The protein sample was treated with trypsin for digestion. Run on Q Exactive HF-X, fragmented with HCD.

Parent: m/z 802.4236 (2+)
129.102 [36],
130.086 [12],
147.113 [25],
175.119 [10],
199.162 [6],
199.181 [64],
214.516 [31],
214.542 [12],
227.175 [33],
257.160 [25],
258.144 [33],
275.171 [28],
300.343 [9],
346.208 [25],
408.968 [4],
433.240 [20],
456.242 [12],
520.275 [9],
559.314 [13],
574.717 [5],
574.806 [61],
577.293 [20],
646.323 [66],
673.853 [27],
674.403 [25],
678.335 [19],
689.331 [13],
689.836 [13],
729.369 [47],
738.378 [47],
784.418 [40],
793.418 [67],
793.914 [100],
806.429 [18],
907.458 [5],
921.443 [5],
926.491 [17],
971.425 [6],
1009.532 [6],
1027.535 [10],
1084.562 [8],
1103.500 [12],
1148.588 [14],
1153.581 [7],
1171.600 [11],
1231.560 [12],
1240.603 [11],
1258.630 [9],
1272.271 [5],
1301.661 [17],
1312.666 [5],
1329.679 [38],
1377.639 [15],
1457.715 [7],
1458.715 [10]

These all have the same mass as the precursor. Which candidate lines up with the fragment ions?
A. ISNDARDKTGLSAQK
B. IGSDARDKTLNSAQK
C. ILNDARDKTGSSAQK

Choice C (ILNDARDKTGSSAQK).

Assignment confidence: very strong
Ion assignments: 147.113: y1 +K, 275.171: y2 +Q, 346.208: y3 +A, 433.240: y4 +S, 520.275: y5 +S, 577.293: y6 +G, 678.335: y7 +T, 806.429: y8 +K, 921.443: y9 +D, 1148.588: y11 +AR, 574.806: y11^2+, 1377.639: y13 +ND, 689.331: y13^2+, 227.175: b2 +IL, 456.242: b4 +ND, 926.491: b8, 1027.535: b9 +T, 1084.562: b10 +G, 1171.600: b11 +S, 1258.630: b12 +S, 1329.679: b13 +A, 1457.715: b14 +Q, 729.369: b14^2+, 129.102: y1-H2O, 130.086: y1-NH3, 257.160: y2-H2O, 258.144: y2-NH3, 1009.532: b9-H2O, 1153.581: b11-H2O, 1240.603: b12-H2O, 1312.666: b13-NH3, 199.181: a2, 793.418: p-H2O^2+, 793.914: p-NH3^2+, 689.836: y13^2+ iso1, 1458.715: b14 iso1